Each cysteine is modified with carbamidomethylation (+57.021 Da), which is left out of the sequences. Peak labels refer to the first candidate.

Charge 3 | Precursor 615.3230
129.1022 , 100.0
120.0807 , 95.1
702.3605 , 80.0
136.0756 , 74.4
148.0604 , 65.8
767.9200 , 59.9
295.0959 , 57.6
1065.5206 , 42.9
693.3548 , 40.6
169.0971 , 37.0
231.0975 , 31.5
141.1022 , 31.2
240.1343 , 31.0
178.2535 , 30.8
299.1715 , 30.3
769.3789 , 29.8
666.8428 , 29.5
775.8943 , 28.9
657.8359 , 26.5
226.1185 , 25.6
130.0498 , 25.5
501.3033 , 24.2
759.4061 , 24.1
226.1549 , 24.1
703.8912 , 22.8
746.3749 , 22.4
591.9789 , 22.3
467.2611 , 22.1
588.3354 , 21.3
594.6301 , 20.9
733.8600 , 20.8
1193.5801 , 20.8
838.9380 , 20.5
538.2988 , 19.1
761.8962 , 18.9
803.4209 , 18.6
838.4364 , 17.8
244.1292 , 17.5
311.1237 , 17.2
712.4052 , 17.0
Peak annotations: {"120.0807": "immonium F", "130.0498": "y1-H2O", "141.1022": "a2", "148.0604": "y1", "169.0971": "b2", "240.1343": "b3", "299.1715": "AIN internal", "467.2611": "b5", "501.3033": "y4", "538.2988": "b6", "588.3354": "y5", "746.3749": "y14++", "775.8943": "b16-H2O++", "838.4364": "y16++", "838.9380": "y16++ 13C", "1065.5206": "y10", "1193.5801": "y11"}
Candidate: APAINAIQGGSFESPKKE
Confidence in the match: very high, 99%
Molecular formula: C81H130N22O27
Calculated mass: 1842.9476 Da
Precursor mass error: -0.2 ppm
Share of listed intensity explained: 41%
Backbone bonds with an ion: 10 of 17
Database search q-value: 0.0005
Source protein: Oxysterol-binding protein-related protein 3 (OSBPL3, Q9H4L5)
Taxon: Homo sapiens
Neutral mass: 1842.947 Da
Cleavage: one end was not made by the enzyme
Order not fixed by the main ion series: A1-P2, G9-E13, P15-K17

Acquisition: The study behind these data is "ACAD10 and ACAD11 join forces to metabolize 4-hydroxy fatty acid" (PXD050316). This sample is of Homo sapiens origin. HA/SBP-tagged ACAD10 affinity-purified from HepG2 lysate with anti-HA or streptavidin beads; S-Trap digestion with trypsin/LysC; nano-LC reversed-phase C18 gradient; Orbitrap Fusion Lumos DDA with HCD, Orbitrap MS1/MS2; Proteome Discoverer Sequest search. Experimental condition: material: cell lysate affinity pull-down; extract: anti-HA pull-down. Peptides were fragmented with HCD and the spectra were recorded on Orbitrap Fusion Lumos.